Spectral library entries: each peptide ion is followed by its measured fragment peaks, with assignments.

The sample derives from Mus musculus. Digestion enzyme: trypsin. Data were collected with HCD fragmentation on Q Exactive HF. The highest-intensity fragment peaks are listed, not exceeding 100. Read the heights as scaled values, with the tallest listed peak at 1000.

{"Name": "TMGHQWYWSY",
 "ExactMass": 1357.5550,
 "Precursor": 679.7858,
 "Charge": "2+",
 "ms2": [[120.081,987],[129.066,57],[129.102,494],[130.065,975],[130.086,140],[132.081,173],[136.076,987,"imm Y"],[141.066,71],[141.102,57],[143.118,138],[147.113,212],[155.081,57],[156.077,72],[157.097,200],[157.134,138],[158.092,80],[159.077,75],[159.092,1000,"imm W"],[159.113,57],[165.055,282],[167.093,57],[169.097,65],[169.134,86],[170.060,96],[171.113,117],[171.149,58],[173.092,68],[173.129,117],[175.119,248],[177.102,209],[182.081,787,"y1"],[183.149,151],[185.092,57],[185.129,142],[185.164,72],[186.087,76],[187.071,70],[187.087,122],[187.108,68],[187.144,107],[191.083,82],[195.089,80],[197.129,96],[199.108,64],[199.181,116],[201.123,127],[204.135,61],[205.099,249,"a2"],[211.143,86],[213.086,67],[215.139,121],[216.098,83],[219.080,65],[223.108,351],[226.120,58],[227.103,64],[227.175,62],[228.134,86],[229.119,58],[233.093,157,"b2"],[235.107,77],[240.135,54],[242.150,59],[243.134,56],[251.102,131,"y2-H2O"],[257.092,81],[258.145,58],[260.197,77],[261.090,88],[263.103,89],[266.125,77],[269.113,581,"y2"],[272.162,61],[274.121,117],[275.172,53],[290.117,161,"b3"],[294.182,60],[304.129,65],[320.124,82],[322.159,68],[323.145,134,"GHQ internal"],[325.188,96],[350.150,69],[399.179,85,"a4"],[427.176,124,"b4"],[438.166,63],[438.694,59],[444.204,108],[454.187,55,"MGHQ internal"],[555.235,224,"b5"],[561.273,54],[601.363,53],[697.328,57],[713.308,66],[741.310,193,"b6"],[815.465,68],[816.482,65],[852.424,84],[901.465,54],[904.375,199,"b7"]]}
Match probability: 0.99

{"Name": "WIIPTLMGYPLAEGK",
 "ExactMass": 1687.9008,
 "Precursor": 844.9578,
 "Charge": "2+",
 "ms2": [[120.081,188],[129.102,127,"y1-H2O"],[130.065,74],[130.086,36,"y1-NH3"],[132.081,22],[136.076,126,"imm Y"],[141.102,21],[143.118,34],[147.112,43,"y1"],[148.060,40],[155.082,17],[157.097,17],[159.092,92,"imm W"],[169.134,36],[171.077,17],[171.113,76,"PT-CO internal"],[173.129,124],[175.119,31],[181.097,81,"PT-H2O internal"],[183.149,95,"IP-CO internal"],[185.165,24],[187.087,49],[187.144,40,"TL-CO internal"],[197.129,26,"TL-H2O internal"],[198.128,40],[199.108,89,"PT internal"],[199.180,45,"II-CO internal"],[200.142,56],[201.106,20],[201.123,131],[204.134,66,"y2"],[207.113,30],[211.144,69,"IP internal"],[212.165,28],[213.087,23],[213.160,22],[215.140,32,"TL internal"],[217.137,18],[218.150,16],[226.120,18],[227.154,41],[227.174,20,"II internal"],[228.135,16],[229.118,20],[235.108,48],[242.150,21],[243.133,17],[244.092,17],[253.093,21],[254.151,25],[255.149,169],[261.090,18],[261.144,31],[268.166,26],[272.176,1000,"a2"],[282.180,32,"PLA internal"],[283.143,41],[294.181,106,"IPT-H2O internal"],[300.171,668,"b2"],[312.191,79,"IPT internal"],[314.207,86],[315.166,33,"y3-H2O"],[333.177,48,"y3"],[357.176,18],[367.233,20],[368.232,32],[399.199,30],[404.215,47,"y4"],[411.223,62,"PLAE internal"],[413.255,37,"b3"],[443.234,24,"PTLM internal"],[486.262,18],[487.260,23],[545.306,24],[596.340,31,"y6-H2O"],[614.352,371,"y6"],[635.324,33],[638.833,27,"y12 2+"],[645.311,29],[654.353,21],[663.317,52,"PTLMGY internal"],[771.473,27],[777.415,46,"y7"],[794.893,20],[795.394,45],[834.436,125,"y8"],[900.515,37],[944.492,29],[965.474,118,"y9"],[1031.549,57],[1078.568,69,"y10"],[1179.605,41,"y11"],[1258.678,21],[1276.662,180,"y12"],[1389.753,25,"y13"]]}
Match probability: 0.99

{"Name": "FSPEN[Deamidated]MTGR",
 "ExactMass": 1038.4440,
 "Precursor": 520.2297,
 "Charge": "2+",
 "ms2": [[120.081,991,"imm F"],[129.102,322],[130.050,56],[130.086,98],[134.045,98],[136.076,139],[141.066,39],[141.102,46],[143.118,104],[147.113,122],[148.061,202],[149.045,239],[150.046,40],[157.097,57],[157.133,55],[158.092,95,"y1-NH3"],[159.078,33],[159.092,112],[162.091,254],[167.056,57],[169.097,47],[171.112,124],[173.128,63],[175.119,232,"y1"],[183.149,45],[185.092,92],[185.129,87],[185.165,87],[186.088,39],[187.108,49],[197.128,48],[199.108,603],[199.180,78],[201.123,57],[203.103,723],[207.113,520,"a2"],[211.144,37],[213.160,37],[215.139,34],[217.082,57],[217.134,42],[219.097,268],[221.084,63],[227.103,414],[227.175,34],[232.140,40,"y2"],[233.165,58],[235.107,161,"b2"],[240.134,57],[245.129,66],[260.125,181],[265.086,135],[273.158,45],[281.051,267],[283.049,37],[283.140,34],[283.710,114],[290.720,44],[297.156,37],[299.061,381],[301.060,75],[316.159,41,"y3-NH3"],[317.743,53],[319.229,36],[333.188,151,"y3"],[333.226,42],[340.252,474],[342.129,94,"PEN[Deamidated] internal"],[344.976,106],[350.172,166],[354.251,81],[359.028,44],[360.029,46],[394.173,47,"y7-H2O 2+"],[396.796,110],[403.179,735,"y7 2+"],[416.038,38],[464.229,647,"y4"],[466.225,44],[485.284,81],[533.251,37],[562.235,73],[579.255,1000,"y5"],[594.407,87],[608.427,60],[665.445,72],[674.337,160],[679.493,113],[690.288,88,"y6-H2O"],[707.495,255],[708.298,576,"y6"],[708.486,140],[745.407,40],[755.393,57],[773.404,137],[778.527,86],[792.581,93],[805.352,335,"y7"],[820.575,53],[821.579,54]]}
Match probability: 0.99

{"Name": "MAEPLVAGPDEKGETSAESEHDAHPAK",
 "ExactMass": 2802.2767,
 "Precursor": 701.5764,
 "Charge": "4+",
 "ms2": [[120.081,81],[129.102,386,"y1-H2O"],[130.050,81],[130.069,290],[130.086,129,"y1-NH3"],[136.076,196],[143.118,99],[147.077,191],[147.113,291,"y1"],[155.082,93],[158.064,103],[169.097,90],[171.113,149],[173.092,156],[175.090,1000,"a2"],[175.119,112],[183.149,711],[185.129,76],[185.165,254],[187.144,203],[197.129,100],[200.102,214],[201.087,232],[201.124,116,"y2-NH3"],[203.085,708,"b2"],[211.144,712],[213.088,83],[213.160,85],[215.139,182],[218.150,169,"y2"],[226.119,221,"AGP internal"],[228.134,110,"VAG internal"],[230.114,101],[240.134,96],[242.149,217],[258.108,102],[260.161,105],[282.146,90],[294.181,112],[299.171,98],[310.213,312,"PLV internal"],[311.171,324],[313.187,191],[315.203,716,"y3"],[329.182,435],[331.197,86],[332.127,288,"b3"],[343.198,103],[353.182,139],[370.209,138],[371.190,244],[381.251,89,"PLVA internal"],[385.206,89],[388.196,112,"y7 2+"],[393.250,215],[413.257,100],[414.269,127],[421.245,106],[424.258,75],[442.267,454],[443.264,99],[452.254,154],[453.254,257],[456.289,149],[466.269,83],[470.280,199],[484.286,152],[496.295,127],[513.324,101],[523.295,299,"y5"],[527.354,95],[540.315,98],[541.317,308],[555.352,177],[584.356,105],[595.325,96],[612.352,274],[638.340,92],[683.385,98],[697.977,160,"y20 3+"],[720.388,104],[721.658,260,"y21 3+"],[754.682,157,"y22 3+"],[775.378,98,"y7"],[783.346,155,"y15 2+"],[798.368,83,"b16-NH3 2+"],[824.723,158,"y24 3+"],[825.061,327,"y24 3+ 13C"],[847.391,179,"y16 2+"],[883.450,178],[911.914,86,"y17 2+"],[927.418,119],[991.457,97,"y9"],[998.448,94],[1018.456,129],[1046.464,182,"y20 2+"],[1081.984,134,"y21 2+"],[1082.491,260,"y21 2+ 13C"],[1131.518,135,"y22 2+"],[1186.531,136]]}
Match probability: 0.99

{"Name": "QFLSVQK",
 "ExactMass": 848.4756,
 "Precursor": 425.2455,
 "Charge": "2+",
 "ms2": [[120.073,57],[120.081,1000,"imm F"],[129.066,256],[129.102,679,"y1-H2O"],[130.087,276,"y1-NH3"],[131.082,57],[136.076,603],[143.118,103],[147.113,278,"y1"],[155.082,92],[156.077,472],[157.134,105],[158.092,85],[159.077,67],[159.113,56],[171.076,62],[173.130,72],[175.119,385],[181.062,95],[183.113,55],[186.091,62],[187.107,84],[193.098,87],[199.072,61],[200.140,67],[201.124,108],[215.139,84],[216.098,88],[217.082,114],[226.118,68],[230.130,159],[231.114,293],[233.166,56],[239.151,92],[240.135,87],[248.140,72,"a2"],[255.146,79],[257.160,99,"y2-H2O"],[258.123,97,"b2-H2O"],[258.145,223,"y2-NH3"],[270.192,58],[275.172,126,"y2"],[310.177,82],[319.139,58],[322.187,119],[371.206,89,"b3-H2O"],[374.240,74,"y3"],[416.238,70,"precursor-H2O 2+"],[435.272,145],[440.230,128],[456.229,100],[458.237,80,"b4-H2O"],[461.271,239,"y4"],[475.229,69],[539.297,89],[563.332,137],[574.355,105,"y5"],[629.294,100],[646.325,75],[650.364,295],[721.406,100],[778.423,141]]}
Match probability: 0.99